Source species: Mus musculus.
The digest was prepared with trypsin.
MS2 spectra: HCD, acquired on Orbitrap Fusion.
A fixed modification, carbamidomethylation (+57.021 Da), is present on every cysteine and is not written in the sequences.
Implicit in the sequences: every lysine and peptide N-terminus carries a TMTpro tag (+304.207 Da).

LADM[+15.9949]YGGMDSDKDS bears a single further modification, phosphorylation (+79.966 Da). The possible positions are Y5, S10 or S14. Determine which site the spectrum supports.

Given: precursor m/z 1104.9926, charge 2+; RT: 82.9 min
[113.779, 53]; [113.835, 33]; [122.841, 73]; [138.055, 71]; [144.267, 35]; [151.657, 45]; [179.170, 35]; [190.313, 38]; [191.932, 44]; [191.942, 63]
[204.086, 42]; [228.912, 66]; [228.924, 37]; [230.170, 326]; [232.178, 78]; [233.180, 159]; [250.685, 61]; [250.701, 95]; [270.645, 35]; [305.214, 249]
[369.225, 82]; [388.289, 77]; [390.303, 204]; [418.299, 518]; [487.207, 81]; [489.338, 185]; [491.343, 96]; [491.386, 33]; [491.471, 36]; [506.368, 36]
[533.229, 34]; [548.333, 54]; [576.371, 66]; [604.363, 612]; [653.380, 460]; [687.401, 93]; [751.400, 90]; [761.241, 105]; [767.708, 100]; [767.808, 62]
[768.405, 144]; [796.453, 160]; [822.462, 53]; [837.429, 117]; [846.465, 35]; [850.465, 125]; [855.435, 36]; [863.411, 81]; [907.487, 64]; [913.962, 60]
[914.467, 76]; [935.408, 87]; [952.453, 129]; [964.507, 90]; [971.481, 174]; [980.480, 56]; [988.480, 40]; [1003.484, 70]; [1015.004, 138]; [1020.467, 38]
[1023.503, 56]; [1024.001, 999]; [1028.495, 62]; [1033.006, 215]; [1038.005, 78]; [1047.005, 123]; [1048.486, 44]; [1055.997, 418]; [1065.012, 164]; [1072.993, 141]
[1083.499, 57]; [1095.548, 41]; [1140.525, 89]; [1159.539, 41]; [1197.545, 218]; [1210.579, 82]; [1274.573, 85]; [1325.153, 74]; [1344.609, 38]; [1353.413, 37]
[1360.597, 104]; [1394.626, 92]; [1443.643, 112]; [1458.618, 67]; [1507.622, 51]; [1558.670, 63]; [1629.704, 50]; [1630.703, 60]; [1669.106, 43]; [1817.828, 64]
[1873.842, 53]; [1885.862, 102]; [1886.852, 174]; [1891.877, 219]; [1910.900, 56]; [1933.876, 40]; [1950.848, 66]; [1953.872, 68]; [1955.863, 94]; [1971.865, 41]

S10 accounts for y3 at 653.380 and y4 at 768.405, which S14 cannot do. The site that agrees with y5 at 935.408, b6 at 971.481 and b9 at 1274.573 is S10 and not Y5. S10 is the modified position, so the peptide reads LADM[+15.9949]YGGMDS[+79.9663]DKDS.

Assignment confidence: 99%
Identified fragments:
* 653.38 = y3
* 768.41 = y4
* 935.41 = y5
* 418.30 = b1
* 489.34 = b2
* 604.36 = b3
* 751.40 = b4
* 914.47 = b5
* 971.48 = b6
* 1028.50 = b7
* 1159.54 = b8
* 1274.57 = b9
* 837.43 = y5-98
* 952.45 = y6-98
* 1083.50 = y7-98
* 1140.53 = y8-98
* 1197.55 = y9-98
* 1360.60 = y10-98
* 1507.62 = y11-98
* 687.40 = b4-64
* 850.47 = b5-64
* 907.49 = b6-64
* 964.51 = b7-64
* 1095.55 = b8-64
* 1210.58 = b9-64
* 1458.62 = b11-98
* 1971.87 = b12-17
* 1003.48 = b13-98^2
* 390.30 = a1
* 576.37 = a3
* 1056.00 = precursor-98^2
* 1072.99 = precursor-64^2
* 305.21 = intact tag